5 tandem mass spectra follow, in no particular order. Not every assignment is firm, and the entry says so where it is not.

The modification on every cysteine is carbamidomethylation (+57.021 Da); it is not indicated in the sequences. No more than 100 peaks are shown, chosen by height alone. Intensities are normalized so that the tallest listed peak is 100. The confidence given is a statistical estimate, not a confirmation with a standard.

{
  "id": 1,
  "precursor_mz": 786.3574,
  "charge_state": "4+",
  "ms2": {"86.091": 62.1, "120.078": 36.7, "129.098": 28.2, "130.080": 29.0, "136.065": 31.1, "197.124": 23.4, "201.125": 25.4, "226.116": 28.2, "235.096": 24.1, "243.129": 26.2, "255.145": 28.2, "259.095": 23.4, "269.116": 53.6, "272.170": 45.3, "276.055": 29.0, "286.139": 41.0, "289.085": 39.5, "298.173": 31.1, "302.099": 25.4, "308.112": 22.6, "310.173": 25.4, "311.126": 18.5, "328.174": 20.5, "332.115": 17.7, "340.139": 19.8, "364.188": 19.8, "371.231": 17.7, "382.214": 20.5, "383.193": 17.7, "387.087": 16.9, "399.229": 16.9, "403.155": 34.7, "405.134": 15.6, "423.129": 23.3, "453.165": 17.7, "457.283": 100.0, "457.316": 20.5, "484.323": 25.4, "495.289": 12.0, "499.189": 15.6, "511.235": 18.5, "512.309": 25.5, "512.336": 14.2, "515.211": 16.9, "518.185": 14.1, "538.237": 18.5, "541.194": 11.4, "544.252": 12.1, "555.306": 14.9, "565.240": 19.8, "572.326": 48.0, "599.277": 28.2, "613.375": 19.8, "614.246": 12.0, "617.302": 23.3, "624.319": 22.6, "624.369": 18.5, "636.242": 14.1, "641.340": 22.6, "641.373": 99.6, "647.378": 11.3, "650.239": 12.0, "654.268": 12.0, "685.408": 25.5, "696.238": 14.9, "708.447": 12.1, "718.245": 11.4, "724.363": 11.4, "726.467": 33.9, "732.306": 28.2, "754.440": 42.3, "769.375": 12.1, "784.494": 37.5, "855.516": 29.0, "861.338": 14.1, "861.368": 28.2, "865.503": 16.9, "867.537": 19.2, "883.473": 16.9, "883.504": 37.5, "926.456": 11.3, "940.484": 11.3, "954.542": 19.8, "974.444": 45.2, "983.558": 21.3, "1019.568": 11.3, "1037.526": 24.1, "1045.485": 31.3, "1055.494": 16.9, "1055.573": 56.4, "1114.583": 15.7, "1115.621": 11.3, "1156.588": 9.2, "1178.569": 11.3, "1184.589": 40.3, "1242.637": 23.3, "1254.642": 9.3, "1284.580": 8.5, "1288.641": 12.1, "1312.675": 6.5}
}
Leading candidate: TTPVTWDMNCLEEVCGACSM(ox)VIN(deam)GKPR
Conf.: outside chance
Precursor neutral mass: 3141.400 Da
Interpreted peaks: 255.15 -> y2-NH3 | 272.17 -> y2 | 371.23 -> a4 | 399.23 -> b4 | 457.28 -> y4 | 572.33 -> y5 | 685.41 -> y6 | 954.54 -> y9-CH4SO | 1114.58 -> y10-CH4SO | 1178.57 -> y10 | 1242.64 -> y12-CH4SO | 1288.64 -> y12-H2O

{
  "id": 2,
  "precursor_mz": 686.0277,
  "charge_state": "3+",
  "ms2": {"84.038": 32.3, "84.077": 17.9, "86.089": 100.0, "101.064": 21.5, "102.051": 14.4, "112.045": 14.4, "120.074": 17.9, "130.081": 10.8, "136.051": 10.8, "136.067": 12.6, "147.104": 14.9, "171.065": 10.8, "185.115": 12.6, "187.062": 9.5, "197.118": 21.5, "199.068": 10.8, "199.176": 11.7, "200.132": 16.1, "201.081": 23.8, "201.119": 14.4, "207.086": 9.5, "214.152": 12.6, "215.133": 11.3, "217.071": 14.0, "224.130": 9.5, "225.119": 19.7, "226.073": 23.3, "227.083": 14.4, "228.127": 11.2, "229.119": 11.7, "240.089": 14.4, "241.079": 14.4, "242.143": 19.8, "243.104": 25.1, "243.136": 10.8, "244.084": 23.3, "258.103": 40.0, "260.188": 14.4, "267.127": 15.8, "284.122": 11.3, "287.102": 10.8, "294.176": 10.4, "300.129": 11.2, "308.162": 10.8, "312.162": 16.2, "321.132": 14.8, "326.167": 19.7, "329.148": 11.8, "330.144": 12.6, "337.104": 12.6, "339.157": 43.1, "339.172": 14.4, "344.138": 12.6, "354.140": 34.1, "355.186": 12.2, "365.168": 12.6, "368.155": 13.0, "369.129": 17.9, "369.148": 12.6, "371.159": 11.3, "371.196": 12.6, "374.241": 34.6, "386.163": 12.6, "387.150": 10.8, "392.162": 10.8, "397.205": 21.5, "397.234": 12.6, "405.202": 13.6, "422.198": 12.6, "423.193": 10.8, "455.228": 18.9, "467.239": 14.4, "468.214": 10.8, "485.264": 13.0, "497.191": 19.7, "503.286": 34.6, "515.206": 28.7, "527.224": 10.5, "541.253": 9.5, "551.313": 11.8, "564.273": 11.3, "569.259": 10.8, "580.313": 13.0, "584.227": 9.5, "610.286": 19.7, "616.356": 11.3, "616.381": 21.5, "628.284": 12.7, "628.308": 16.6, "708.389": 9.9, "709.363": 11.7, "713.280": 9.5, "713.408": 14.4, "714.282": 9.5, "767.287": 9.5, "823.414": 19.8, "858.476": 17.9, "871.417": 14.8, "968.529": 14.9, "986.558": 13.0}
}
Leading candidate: EGAEQIISEIQNQLQ(deam)NLK
Conf.: uncertain
Runners-up: EGAEQIISEIQNQLQN(deam)LK - outside chance
The site of the modification is ambiguous.
Precursor neutral mass: 2055.061 Da
Interpreted peaks (best match): 374.24 -> y3 | 387.15 -> b4 | 497.19 -> b5-H2O | 503.29 -> y4 | 515.21 -> b5 | 610.29 -> b6-H2O | 616.36 -> y5 | 628.28 -> b6 | 858.48 -> y7

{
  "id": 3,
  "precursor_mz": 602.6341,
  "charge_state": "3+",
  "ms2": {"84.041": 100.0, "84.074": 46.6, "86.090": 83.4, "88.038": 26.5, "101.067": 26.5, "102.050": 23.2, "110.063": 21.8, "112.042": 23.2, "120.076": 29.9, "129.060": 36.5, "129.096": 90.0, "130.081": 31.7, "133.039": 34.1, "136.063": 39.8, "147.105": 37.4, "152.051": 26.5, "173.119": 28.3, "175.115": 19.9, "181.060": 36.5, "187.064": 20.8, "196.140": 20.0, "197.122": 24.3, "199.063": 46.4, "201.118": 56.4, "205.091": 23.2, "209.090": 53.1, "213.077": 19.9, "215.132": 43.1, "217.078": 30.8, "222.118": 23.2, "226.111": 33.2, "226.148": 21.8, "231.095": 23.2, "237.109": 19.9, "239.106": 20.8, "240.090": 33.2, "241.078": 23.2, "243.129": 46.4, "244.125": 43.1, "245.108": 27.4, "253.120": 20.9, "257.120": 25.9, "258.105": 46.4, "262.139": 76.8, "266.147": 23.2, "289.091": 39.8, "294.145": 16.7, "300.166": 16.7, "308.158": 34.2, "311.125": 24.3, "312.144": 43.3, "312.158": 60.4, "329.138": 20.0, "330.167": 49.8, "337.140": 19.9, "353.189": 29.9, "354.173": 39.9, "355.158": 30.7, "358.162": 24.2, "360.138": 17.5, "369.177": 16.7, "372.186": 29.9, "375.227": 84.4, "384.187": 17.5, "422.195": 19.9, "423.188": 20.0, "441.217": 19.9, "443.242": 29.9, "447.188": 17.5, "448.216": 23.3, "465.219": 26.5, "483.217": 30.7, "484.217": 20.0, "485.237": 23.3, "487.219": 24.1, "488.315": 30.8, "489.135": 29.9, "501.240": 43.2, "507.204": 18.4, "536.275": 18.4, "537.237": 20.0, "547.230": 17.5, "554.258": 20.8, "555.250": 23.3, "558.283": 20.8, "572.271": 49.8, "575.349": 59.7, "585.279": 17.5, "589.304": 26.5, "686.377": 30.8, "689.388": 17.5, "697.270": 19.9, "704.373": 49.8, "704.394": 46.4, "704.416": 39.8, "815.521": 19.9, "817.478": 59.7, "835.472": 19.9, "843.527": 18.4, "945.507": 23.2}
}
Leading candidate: DKQEACQQIESLLDK selected as M+1
Conf.: probable
Protein: 2-dehydro-3-deoxy-phosphogluconate aldolase (kdgA, P50846); Species: Bacillus subtilis; Precursor neutral mass: 1804.880 Da (M+1 peak); Stretches of unproven order: D1-K2, C6-Q7, D14-K15
Interpreted peaks: 88.04 -> a1 | 244.13 -> b2 | 262.14 -> y2 | 312.16 -> internal IES-H2O | 330.17 -> internal IES | 354.17 -> b3-H2O | 355.16 -> b3-NH3 | 360.14 -> internal ACQ | 372.19 -> b3 | 375.23 -> y3 | 483.22 -> b4-H2O | 484.22 -> b4-H2O 13C | 488.32 -> y4 | 501.24 -> b4 | 554.26 -> b5-H2O | 555.25 -> b5-NH3 | 572.27 -> b5 | 575.35 -> y5 | 686.38 -> y6-H2O | 704.37 -> y6 | 817.48 -> y7 | 945.51 -> y8

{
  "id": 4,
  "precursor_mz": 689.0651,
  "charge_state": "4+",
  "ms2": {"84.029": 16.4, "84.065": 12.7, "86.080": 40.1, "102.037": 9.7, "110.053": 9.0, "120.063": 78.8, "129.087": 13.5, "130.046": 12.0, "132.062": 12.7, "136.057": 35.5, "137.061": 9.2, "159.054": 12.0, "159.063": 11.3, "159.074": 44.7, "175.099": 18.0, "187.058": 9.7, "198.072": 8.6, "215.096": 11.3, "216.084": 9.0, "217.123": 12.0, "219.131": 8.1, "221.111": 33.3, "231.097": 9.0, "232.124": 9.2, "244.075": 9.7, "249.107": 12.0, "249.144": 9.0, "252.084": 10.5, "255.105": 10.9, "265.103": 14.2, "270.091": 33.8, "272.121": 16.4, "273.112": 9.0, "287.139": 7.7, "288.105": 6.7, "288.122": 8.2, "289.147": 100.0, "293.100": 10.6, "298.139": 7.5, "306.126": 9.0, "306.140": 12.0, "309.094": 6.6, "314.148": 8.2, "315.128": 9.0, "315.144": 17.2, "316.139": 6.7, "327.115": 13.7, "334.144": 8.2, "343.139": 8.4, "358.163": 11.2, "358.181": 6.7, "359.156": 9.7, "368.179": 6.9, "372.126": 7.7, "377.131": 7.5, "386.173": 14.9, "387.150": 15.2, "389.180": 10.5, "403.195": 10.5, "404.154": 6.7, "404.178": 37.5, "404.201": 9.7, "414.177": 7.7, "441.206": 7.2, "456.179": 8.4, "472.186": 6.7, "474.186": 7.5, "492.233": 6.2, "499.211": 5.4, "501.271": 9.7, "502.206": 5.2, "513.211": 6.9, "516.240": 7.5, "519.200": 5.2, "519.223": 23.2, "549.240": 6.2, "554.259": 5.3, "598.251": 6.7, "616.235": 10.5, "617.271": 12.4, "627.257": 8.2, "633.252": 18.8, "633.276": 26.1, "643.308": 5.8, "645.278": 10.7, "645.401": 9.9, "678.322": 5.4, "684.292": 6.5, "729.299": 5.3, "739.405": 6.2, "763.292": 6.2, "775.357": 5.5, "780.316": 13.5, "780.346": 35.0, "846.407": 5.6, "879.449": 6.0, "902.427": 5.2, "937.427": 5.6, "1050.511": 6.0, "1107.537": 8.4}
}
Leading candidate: DATFGIYENTDKGEFWVFNDN(deam)GGR
Conf.: uncertain
Precursor neutral mass: 2752.231 Da
Interpreted peaks: 159.07 -> a2 | 288.12 -> b3 | 519.22 -> y5 | 598.25 -> y10-NH3²⁺ | 616.24 -> y6-NH3 | 633.25 -> y6 | 678.32 -> b12²⁺ | 763.29 -> y7-NH3 | 780.32 -> y7

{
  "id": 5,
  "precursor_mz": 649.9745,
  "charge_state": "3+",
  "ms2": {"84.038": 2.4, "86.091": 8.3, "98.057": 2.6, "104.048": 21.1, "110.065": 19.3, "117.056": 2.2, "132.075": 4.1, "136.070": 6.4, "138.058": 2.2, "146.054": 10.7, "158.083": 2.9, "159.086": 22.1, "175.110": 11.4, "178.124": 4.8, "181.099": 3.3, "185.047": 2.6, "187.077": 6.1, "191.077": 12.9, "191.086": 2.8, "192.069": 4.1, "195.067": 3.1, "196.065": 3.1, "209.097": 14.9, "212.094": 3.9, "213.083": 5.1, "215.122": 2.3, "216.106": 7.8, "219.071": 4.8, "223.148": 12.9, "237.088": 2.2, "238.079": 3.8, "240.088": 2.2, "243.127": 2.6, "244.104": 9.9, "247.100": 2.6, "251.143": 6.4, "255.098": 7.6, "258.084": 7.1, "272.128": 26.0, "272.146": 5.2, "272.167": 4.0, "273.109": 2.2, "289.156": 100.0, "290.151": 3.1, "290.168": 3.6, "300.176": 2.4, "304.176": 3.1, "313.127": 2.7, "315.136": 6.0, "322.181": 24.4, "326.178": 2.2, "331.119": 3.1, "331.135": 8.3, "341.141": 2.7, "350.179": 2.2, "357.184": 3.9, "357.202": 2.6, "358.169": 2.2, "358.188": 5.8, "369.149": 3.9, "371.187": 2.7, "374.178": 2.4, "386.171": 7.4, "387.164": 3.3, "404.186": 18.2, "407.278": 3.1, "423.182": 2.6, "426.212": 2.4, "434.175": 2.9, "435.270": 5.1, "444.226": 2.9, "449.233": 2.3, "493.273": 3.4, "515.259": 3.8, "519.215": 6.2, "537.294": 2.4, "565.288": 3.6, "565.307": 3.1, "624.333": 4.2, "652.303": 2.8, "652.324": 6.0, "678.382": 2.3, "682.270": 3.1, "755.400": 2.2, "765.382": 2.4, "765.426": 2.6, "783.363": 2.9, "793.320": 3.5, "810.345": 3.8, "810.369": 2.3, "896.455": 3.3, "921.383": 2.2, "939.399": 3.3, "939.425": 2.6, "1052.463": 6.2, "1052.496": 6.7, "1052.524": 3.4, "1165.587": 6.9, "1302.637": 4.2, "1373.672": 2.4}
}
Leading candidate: MSGWLAHILEQYDN(deam)NR
Conf.: uncertain
Runners-up: MSGWLAHILEQYDNN(deam)R - outside chance
The site of the modification is ambiguous.
Protein: Citrate synthase 2 (citZ, P39120); Species: Bacillus subtilis; Precursor neutral mass: 1946.902 Da
Interpreted peaks (best match): 191.09 -> a2 | 289.16 -> y2 | 387.16 -> y3-NH3 | 404.19 -> y3 | 435.27 -> internal LAHI | 444.23 -> internal SGWL | 493.27 -> internal HILE | 519.22 -> y4 | 682.27 -> y5 | 783.36 -> b7 | 793.32 -> y6-NH3 | 810.35 -> y6 | 896.46 -> b8 | 921.38 -> y7-H2O | 1052.46 -> y8 | 1373.67 -> y11

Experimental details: The sample analysed here came from Bacillus subtilis. Proteolysis: trypsin. The spectra were recorded on TripleTOF 5600.